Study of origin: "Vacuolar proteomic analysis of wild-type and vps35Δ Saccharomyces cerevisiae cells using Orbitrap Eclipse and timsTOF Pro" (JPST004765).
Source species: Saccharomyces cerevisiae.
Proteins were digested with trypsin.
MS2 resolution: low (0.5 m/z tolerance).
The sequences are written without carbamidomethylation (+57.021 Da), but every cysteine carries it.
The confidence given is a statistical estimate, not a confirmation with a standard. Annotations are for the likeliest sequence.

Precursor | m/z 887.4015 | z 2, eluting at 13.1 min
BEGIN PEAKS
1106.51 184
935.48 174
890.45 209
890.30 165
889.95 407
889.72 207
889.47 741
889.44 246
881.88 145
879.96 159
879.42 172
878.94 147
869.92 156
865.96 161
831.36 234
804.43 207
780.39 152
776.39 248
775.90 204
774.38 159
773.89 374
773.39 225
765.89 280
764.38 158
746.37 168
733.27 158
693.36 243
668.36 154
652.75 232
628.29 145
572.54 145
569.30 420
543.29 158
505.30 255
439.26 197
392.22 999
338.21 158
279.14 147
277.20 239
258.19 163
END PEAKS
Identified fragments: 439.26 -> y3+ +YEK; 1106.51 -> y9+; 773.39 -> y12++ +YLY; 392.22 -> b3+ +DIY; 505.30 -> b4+ +L; 668.36 -> b5+ +Y; 258.19 -> y2-H2O+
Candidates, best first:
1. DIYLYEHGSQEYEK, 0.90
Mods: none | Formula: C80H112N18O28 | Monoisotopic mass: 1772.7893 Da | Precursor error: -0.5 ppm | Intensity explained: 23% | Cleavages seen: 5 of 13 | Taxon: Saccharomyces cerevisiae